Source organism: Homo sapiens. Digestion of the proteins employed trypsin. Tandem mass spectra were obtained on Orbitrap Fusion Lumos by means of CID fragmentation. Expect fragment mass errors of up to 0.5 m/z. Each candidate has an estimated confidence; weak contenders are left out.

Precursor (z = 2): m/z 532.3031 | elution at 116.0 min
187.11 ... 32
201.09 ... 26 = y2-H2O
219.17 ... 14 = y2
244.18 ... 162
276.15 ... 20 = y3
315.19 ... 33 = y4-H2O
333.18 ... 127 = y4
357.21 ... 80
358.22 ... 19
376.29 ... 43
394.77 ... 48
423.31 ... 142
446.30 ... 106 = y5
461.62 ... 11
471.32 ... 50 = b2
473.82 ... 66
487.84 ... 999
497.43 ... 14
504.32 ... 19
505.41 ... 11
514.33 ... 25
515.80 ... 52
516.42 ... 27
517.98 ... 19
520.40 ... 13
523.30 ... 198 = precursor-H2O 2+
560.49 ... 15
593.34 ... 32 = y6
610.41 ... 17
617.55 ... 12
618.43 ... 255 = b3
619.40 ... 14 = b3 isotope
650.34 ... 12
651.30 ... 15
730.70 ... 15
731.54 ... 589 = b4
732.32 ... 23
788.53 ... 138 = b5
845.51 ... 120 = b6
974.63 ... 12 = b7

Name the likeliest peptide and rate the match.
(+229.16)-QLFIGGEA
Match probability: 0.99

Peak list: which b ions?
b2, b3, b4, b5, b6 and b7.

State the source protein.
Beta-hexosaminidase subunit beta (HEXB, P07686), residues 479 to 486.

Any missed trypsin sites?
None were missed.

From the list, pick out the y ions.
y2, y3, y4, y5 and y6.